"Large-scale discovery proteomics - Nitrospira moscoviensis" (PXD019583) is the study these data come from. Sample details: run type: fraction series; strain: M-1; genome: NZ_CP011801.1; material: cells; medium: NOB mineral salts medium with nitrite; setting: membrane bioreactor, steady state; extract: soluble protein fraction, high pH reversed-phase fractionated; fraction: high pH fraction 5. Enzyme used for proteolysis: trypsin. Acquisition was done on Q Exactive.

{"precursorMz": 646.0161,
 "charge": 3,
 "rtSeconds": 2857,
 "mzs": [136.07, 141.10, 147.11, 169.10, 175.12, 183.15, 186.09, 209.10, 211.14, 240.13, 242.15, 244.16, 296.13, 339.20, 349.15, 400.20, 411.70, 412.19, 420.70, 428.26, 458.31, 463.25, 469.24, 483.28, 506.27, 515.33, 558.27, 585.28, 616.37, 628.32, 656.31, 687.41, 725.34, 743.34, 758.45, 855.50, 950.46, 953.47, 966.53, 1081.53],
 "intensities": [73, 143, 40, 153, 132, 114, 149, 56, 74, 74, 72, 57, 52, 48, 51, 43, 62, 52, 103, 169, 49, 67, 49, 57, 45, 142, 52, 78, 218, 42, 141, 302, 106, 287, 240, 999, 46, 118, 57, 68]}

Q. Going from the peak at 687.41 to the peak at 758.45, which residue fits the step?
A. Spacing 71.04 -> alanine (A), residue mass 71.04.

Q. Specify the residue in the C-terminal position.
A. Arginine [R].

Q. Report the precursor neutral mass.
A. From (m/z − 1.00728) × 3 we get 1935.026 Da.

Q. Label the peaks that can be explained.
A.
175.12: y1
458.31: y4
515.33: y5
616.37: y6
687.41: y7
758.45: y8
855.50: y9
428.26: y9(2+)
186.09: b2
349.15: b3
585.28: b5
656.31: b6
743.34: b7
420.70: b8(2+)
953.47: b9
1081.53: b10
966.53: y10-17
483.28: y10-18(2+)
725.34: b7-18
411.70: b8-18(2+)
628.32: a6
141.10: int(PA-28)
169.10: int(PA)
183.15: int(PL-28)
209.10: int(HA)
211.14: int(PL)
240.13: int(PAA)
242.15: int(LQ)
296.13: int(HAS)
339.20: int(PLQ)
400.20: int(YVH)
469.24: int(PAATGA)
136.07: immonium Y

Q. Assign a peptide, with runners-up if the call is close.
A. GQYVHASPLQPAATGAIVR (very high)

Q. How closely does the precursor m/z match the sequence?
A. Theoretical m/z 646.0182; mass error -3.2 ppm.

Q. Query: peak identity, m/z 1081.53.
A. m/z 1081.53 is labelled b10, which refers to the first 10 residues (GQYVHASPLQ), charge 1+.

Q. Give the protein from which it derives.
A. YCII-related domain-containing protein (NITMOv2_0452, A0A0K2G7F5), residues 40 to 58.

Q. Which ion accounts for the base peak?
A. m/z 855.50 is labelled y9, which refers to the last 9 residues (PAATGAIVR), charge 1+.